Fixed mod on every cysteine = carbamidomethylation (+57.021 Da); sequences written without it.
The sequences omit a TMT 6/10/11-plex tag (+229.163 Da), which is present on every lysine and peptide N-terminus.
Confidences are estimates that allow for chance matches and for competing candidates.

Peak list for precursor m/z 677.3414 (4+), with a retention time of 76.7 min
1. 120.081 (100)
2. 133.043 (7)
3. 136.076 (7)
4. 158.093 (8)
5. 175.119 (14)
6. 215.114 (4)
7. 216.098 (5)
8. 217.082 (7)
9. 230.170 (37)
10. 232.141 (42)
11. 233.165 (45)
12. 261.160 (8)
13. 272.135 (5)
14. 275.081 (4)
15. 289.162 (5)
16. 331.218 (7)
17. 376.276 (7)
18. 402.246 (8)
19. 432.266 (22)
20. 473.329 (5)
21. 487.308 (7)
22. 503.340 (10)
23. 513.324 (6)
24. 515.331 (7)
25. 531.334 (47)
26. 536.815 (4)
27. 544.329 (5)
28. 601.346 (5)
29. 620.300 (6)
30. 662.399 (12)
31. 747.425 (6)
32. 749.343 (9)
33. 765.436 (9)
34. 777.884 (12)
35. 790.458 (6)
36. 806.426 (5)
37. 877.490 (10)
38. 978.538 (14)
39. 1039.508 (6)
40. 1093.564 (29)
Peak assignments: y1 +R at 175.119, y2 +G at 232.141, y6 at 620.300, y7 +E at 749.343, y12^2 at 777.884, b1 +T at 331.218, b2 +T at 432.266, b3 +V at 531.334, b5 +FS at 765.436, b7 +CN at 1039.508, y1-NH3 at 158.093, y2-NH3 at 215.114, b3-H2O at 513.324, b5-H2O at 747.425, a3 at 503.340, internal-CN at 275.081, internal-EK at 487.308, internal-GEK at 544.329, immonium F at 120.081, immonium C(cam) at 133.043, whole tag at 230.170
Proposed sequence: TTVFSCNLGEKFDETTADGR (0.99)
PTMs: only the fixed ones; Calculated mass: 2705.3372 Da; Precursor mass error: -0.3 ppm; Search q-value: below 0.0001; From protein: Fatty acid-binding protein 5 (Fabp5, Q05816); Residues: 62-81; Organism: Mus musculus; Residues whose order the peaks leave open: F4-S5, C6-N7, G9-D13, T15-D18

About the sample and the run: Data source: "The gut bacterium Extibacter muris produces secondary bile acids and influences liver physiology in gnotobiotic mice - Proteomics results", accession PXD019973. The sample was prepared from Mus musculus. Sample details: material: liver. Cleavage enzyme: trypsin. Instrument of acquisition: Q Exactive HF.